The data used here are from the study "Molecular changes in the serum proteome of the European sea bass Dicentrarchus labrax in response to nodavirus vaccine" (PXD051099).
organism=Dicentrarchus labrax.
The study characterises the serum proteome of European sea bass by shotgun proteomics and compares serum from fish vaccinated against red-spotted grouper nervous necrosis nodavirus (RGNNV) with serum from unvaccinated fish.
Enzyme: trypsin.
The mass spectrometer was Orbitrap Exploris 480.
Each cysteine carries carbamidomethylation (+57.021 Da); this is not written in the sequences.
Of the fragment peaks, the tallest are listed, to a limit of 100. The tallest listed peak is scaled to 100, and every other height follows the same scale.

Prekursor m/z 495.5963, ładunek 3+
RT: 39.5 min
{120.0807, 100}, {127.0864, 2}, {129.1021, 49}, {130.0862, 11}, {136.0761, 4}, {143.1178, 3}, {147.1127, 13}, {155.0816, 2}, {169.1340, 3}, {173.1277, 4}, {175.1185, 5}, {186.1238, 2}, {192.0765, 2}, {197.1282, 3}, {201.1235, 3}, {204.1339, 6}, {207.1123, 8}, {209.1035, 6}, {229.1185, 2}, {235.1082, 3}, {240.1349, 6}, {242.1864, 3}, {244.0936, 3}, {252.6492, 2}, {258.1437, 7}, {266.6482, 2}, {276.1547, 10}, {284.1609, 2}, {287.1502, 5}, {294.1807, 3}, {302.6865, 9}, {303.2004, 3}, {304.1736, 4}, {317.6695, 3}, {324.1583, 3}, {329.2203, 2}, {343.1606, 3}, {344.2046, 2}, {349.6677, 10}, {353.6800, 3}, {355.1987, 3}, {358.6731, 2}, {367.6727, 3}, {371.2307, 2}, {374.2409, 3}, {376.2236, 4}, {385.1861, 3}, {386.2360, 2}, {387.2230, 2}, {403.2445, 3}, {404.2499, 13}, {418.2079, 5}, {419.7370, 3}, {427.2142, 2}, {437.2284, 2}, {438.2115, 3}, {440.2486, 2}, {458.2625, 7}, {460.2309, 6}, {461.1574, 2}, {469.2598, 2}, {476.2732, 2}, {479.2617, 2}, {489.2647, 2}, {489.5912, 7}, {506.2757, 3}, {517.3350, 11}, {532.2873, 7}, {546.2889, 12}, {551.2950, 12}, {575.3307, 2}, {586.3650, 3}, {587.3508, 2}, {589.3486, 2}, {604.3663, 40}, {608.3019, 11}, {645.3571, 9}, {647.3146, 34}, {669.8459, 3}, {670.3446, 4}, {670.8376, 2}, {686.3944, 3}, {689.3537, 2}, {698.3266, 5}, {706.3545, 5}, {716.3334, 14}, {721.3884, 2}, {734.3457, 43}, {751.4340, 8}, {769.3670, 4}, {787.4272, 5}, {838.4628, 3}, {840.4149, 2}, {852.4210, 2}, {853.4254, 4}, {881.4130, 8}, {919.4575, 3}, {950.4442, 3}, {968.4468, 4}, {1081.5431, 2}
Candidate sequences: {"FRVEDSFSLKEK": "99%"}
Mods: none; Chemical formula: C67H105N17O21; Monoisotopic mass: 1483.7671 Da; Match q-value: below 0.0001; Observed mass: 1483.767 Da
What each peak is:
imm. F: 120.0807
y1-H2O: 129.1021
b6: 734.3457
y5: 604.3663
b5: 647.3146
b6-H2O: 716.3334
y1: 147.1127
y3: 404.2499
y1-NH3: 130.0862
y4: 517.3350
y2: 276.1547
y5^2: 302.6865
y6: 751.4340
int SF-CO: 207.1123
b7: 881.4130
y2-H2O: 258.1437
b4: 532.2873
int SLKE: 458.2625
prec-H2O^3: 489.5912
b2-NH3: 287.1502
a6: 706.3545
y6^2: 376.2236
a7: 853.4254
int SL-CO: 173.1277
b2: 304.1736
b8: 968.4468
y7^2: 419.7370
y7: 838.4628
b5^2: 324.1583
b6^2: 367.6727
int SF: 235.1082
b8-H2O: 950.4442
b3: 403.2445
int LK: 242.1864
int SL: 201.1235
y3-H2O: 386.2360
b6-H2O^2: 358.6731
b4^2: 266.6482
int LKE: 371.2307
y3-NH3: 387.2230
int SLK: 329.2203
int VE: 229.1185
Probable co-eluting peptide: AHGATIM[Oxidation]AAVGDAVGK [z=3] - y2 204.1339, b2 209.1035, y3 303.2004, y4 374.2409, b5 438.2115, y5 489.2647, y6 546.2889, b6 551.2950, y7 645.3571, b7 698.3266, b8 769.3670, y9 787.4272